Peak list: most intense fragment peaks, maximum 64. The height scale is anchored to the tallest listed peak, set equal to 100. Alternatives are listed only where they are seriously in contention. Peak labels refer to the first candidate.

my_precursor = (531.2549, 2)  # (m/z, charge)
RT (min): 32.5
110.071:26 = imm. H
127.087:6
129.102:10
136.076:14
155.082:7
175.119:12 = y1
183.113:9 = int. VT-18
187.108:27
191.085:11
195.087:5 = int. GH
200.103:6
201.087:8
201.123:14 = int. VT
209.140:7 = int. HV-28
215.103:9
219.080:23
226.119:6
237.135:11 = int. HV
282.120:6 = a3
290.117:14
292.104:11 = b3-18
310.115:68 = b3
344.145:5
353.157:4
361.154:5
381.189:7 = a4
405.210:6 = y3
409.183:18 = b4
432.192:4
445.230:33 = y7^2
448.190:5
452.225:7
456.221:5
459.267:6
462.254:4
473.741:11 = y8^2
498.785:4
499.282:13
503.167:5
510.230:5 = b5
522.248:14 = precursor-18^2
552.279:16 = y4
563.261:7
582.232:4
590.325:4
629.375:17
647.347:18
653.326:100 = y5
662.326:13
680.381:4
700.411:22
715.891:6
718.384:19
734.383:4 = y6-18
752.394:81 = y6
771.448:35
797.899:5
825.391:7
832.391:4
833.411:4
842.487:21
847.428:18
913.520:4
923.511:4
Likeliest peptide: DGHVTFTER (99%)
Molecular formula: C45H68N14O16 | Share of listed intensity explained: 52% | Bond coverage: 7 of 8 | From protein: Transport and Golgi organization protein 2 homolog (TANGO2, Q6ICL3) | Residues: 247-255 | Species: Homo sapiens | Measured neutral mass: 1060.495 Da

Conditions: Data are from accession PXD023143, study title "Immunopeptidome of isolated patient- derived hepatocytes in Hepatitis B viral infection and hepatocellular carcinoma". Species sampled: Homo sapiens. Conditions of this sample: extract: HLA-I bound peptides (immunoprecipitation). Protease: none. Tandem mass spectra were obtained on Orbitrap Fusion Lumos by means of HCD fragmentation.